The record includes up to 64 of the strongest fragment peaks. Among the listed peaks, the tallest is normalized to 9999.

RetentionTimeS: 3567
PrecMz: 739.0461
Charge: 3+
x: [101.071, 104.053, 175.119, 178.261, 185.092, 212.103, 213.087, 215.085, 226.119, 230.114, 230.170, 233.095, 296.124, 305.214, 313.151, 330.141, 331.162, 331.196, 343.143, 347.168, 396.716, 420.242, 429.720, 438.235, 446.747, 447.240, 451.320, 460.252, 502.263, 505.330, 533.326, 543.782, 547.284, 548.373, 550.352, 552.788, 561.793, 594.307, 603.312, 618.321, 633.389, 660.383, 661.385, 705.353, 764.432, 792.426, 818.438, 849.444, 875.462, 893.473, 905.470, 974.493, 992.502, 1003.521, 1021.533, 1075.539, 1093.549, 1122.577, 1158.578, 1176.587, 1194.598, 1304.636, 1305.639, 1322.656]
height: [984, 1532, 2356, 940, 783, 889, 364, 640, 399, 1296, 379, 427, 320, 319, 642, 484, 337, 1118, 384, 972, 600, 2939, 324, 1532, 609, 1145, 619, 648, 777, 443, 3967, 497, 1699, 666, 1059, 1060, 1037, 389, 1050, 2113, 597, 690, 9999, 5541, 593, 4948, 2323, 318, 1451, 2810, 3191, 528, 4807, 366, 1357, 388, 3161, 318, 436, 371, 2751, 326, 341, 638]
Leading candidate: (tmtpro)-DIQMTQTTSSLSASLGDR (prob. 99%)
Mods: a TMTpro tag on the N-terminus; Monoisotopic mass: 2214.1123 Da; Precursor error: +1.9 ppm; Intensity explained: 80%; Bonds covered: 16 of 17; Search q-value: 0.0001
Interpreted peaks: immonium Q 101.071; immonium M 104.053; y1 175.119; int(TQ-H2O) 212.103; int(MT-H2O) 215.085; int(TQ) 230.114; int(MT) 233.095; tag ion 305.214; int(TQT-H2O) 313.151; y3-NH3 330.141; int(TQT) 331.162; y3 347.168; b1 420.242; y4 460.252; a2 505.330; b2 533.326; y5 547.284; y6 618.321; a3 633.389; b3 661.385; y7 705.353; a4 764.432; b4 792.426; y8 818.438; b5-H2O 875.462; b5 893.473; y9 905.470; y10-H2O 974.493; y10 992.502; b6-H2O 1003.521; b6 1021.533; y11-H2O 1075.539; y11 1093.549; b7 1122.577; y12-H2O 1176.587; y12 1194.598; y13-H2O 1304.636; y13-NH3 1305.639; y13 1322.656

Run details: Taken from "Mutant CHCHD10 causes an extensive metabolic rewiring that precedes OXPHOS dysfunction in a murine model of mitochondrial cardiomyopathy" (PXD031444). Organism(s): Mus musculus. Peptides were generated by digestion with trypsin. Spectra were acquired by HCD fragmentation; the instrument was Orbitrap Fusion Lumos.